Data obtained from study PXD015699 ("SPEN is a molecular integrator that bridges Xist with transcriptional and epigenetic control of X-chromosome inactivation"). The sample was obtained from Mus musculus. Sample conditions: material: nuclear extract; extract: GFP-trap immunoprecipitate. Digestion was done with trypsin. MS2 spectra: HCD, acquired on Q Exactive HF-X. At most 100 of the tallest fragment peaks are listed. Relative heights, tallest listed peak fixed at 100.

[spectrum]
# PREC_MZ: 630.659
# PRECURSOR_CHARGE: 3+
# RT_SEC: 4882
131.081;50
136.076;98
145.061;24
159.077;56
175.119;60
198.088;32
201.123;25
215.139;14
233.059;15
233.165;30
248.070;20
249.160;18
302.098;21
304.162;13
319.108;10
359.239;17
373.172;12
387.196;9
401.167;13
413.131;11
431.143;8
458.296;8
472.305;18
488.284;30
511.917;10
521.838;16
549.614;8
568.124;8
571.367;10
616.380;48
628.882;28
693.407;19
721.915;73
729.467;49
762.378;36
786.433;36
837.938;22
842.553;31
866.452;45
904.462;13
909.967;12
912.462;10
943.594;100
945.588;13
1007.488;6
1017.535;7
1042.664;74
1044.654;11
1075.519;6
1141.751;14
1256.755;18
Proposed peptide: ASGCEGEDVVTLLKEAIR
Conf.: secure
Other possibilities: none found
Theoretical neutral mass: 1888.9564 Da
Species: Mus musculus
Neutral mass: 1888.955 Da
Order not fixed by the main ion series: A16-I17
Identified fragments:
- 175.119: y1
- 359.239: y3
- 488.284: y4
- 616.380: y5
- 729.467: y6
- 842.553: y7
- 943.594: y8
- 472.305: y8^2+
- 1042.664: y9
- 521.838: y9^2+
- 571.367: y10^2+
- 1256.755: y11
- 628.882: y11^2+
- 693.407: y12^2+
- 721.915: y13^2+
- 786.433: y14^2+
- 837.938: y15^2+
- 866.452: y16^2+
- 909.967: y17^2+
- 159.077: b2
- 319.108: b4
- 198.088: b3-H2O
- 131.081: a2
- 145.061: int. SG
- 201.123: int. VT
- 215.139: int. TL
- 233.059: int. CE
- 248.070: int. SGC
- 302.098: int. GED
- 401.167: int. GEDV
- 431.143: int. EGED